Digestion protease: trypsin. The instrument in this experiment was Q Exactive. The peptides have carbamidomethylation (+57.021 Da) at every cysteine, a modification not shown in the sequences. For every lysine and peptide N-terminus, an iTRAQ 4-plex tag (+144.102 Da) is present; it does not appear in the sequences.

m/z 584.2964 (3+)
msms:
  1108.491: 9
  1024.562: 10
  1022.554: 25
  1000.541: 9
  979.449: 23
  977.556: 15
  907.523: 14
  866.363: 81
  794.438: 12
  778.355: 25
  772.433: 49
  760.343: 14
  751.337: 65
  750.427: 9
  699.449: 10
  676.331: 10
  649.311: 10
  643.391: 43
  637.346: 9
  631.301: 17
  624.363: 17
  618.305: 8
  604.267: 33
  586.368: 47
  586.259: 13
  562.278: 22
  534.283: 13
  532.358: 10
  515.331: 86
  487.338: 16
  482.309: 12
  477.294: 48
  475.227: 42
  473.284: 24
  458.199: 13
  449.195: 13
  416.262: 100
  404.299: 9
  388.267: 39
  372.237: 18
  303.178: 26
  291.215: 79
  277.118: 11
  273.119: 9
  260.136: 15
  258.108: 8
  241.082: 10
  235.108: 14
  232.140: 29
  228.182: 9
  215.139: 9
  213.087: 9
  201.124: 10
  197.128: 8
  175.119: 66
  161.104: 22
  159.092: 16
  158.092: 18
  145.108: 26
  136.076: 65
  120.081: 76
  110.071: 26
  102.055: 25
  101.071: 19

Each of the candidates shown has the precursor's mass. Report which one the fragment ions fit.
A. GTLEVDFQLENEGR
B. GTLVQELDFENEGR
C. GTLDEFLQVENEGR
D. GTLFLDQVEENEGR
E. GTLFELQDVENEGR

B - GTLVQELDFENEGR.

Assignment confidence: 0.99
Annotation:
* 101.071 = immonium Q
* 102.055 = immonium E
* 120.081 = immonium F
* 145.108 = cleaved tag
* 158.092 = y1-NH3
* 175.119 = y1
* 197.128 = internal-TL-H2O
* 215.139 = internal-TL
* 232.140 = y2
* 258.108 = internal-QE
* 277.118 = internal-FE
* 303.178 = b2
* 388.267 = a3
* 416.262 = b3
* 458.199 = y4-NH3
* 475.227 = y4
* 487.338 = a4
* 515.331 = b4
* 586.259 = y5-H2O
* 604.267 = y5
* 643.391 = b5
* 751.337 = y6
* 772.433 = b6
* 866.363 = y7
* 979.449 = y8
* 1000.541 = b8
* 1108.491 = y9